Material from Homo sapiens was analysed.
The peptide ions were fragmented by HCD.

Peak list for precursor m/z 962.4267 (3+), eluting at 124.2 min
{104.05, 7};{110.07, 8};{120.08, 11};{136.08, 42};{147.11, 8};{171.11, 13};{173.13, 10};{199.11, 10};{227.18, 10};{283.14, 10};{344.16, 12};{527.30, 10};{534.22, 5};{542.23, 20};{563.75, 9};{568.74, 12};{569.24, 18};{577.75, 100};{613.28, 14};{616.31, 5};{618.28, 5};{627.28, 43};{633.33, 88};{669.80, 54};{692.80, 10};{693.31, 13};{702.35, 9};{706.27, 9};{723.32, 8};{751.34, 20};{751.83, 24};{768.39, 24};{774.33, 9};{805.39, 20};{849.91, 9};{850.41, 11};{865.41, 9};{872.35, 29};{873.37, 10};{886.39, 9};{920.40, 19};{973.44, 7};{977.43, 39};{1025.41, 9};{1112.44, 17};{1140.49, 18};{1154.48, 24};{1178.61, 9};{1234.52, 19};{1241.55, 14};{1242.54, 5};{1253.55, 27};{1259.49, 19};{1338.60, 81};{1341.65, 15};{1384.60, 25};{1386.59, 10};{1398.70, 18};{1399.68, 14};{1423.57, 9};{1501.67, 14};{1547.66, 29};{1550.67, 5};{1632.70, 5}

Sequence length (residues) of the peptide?
27 residues long.

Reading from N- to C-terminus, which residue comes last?
Residue: lysine (K).

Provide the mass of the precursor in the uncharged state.
2884.258 Da, where the mass equals 3 times (m/z − 1.00728).

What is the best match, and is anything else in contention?
SLGMGHSSDPNAVMYPTYGN(+0.98)GDPQNFK - 0.99

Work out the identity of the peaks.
{"104.05": "Imm-M", "110.07": "Imm-H", "120.08": "Imm-F", "136.08": "Imm-Y", "147.11": "y1", "171.11": "int LG", "173.13": "a2", "199.11": "int PT", "283.14": "int PNA", "534.22": "int PTYGN(+0.98)", "542.23": "b11++", "568.74": "b12-H2O++", "569.24": "b12-NH3++", "577.75": "b12++", "616.31": "y5-NH3", "618.28": "b13-H2O++", "627.28": "b13++", "633.33": "y5", "669.80": "y12++", "692.80": "b14++", "751.34": "y13++", "751.83": "y13++ isotope", "774.33": "b15++", "805.39": "y7", "872.35": "b9", "920.40": "y8", "977.43": "y9", "1140.49": "y10", "1154.48": "b12", "1241.55": "y11", "1253.55": "b13", "1338.60": "y12", "1384.60": "b14", "1501.67": "y13", "1547.66": "b15", "1632.70": "y14"}

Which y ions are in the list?
y1, y5, y7, y8, y9, y10, y11, y12, y13 and y14.

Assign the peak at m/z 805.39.
Peak at m/z 805.39, assigned y7: the last 7 residues (GDPQNFK), charge 1+.

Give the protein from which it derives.
Matrilysin (MMP7, P09237), residues 219 to 245.